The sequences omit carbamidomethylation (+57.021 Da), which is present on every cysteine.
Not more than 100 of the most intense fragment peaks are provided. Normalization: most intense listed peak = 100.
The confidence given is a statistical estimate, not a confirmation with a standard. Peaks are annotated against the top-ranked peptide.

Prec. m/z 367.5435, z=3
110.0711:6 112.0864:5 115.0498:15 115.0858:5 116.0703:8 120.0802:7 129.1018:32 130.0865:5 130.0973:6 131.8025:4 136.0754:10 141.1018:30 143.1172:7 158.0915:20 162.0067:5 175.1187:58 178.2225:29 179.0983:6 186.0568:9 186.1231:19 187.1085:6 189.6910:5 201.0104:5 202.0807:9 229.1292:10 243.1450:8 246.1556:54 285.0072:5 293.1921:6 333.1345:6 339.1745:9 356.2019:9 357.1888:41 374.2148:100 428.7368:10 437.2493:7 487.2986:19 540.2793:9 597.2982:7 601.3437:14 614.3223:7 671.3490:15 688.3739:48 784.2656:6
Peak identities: 374.2148 [y3]; 175.1187 [y1]; 246.1556 [y2]; 688.3739 [y6]; 357.1888 [y3-NH3]; 158.0915 [y1-NH3]; 487.2986 [y4]; 671.3490 [y6-NH3]; 601.3437 [y5]; 229.1292 [y2-NH3]; 356.2019 [y3-H2O]; 202.0807 [internal SN]; 597.2982 [b5-NH3]; 143.1172 [a2]; 614.3223 [b5]; 179.0983 [y3-NH3(2+)]; 112.0864 [Imm-R-NH3]
Candidate sequences: {"LGK[+114.0429]SNIQAR": "very strong, 99%"}
Modifications: a diglycine remnant of ubiquitin on K3; Error: -1.0 ppm; Share of listed intensity explained: 61%; Backbone bonds with an ion: 6 of 8; Source protein: Chromatin target of PRMT1 protein (CHTOP, Q9Y3Y2); Location: 79-87; Stretches of unproven order: L1-K3

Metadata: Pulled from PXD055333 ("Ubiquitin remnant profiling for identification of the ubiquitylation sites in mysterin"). The sample under study is from Homo sapiens. Sample conditions: strain: HEK293T; material: cells; genotype: mysterin RZ finger mutant (H4509A) overexpression; extract: K-ε-GG ubiquitin remnant peptide enrichment. Peptides were produced with trypsin as the protease. Fragment spectra were generated by HCD and measured on Orbitrap Fusion Lumos.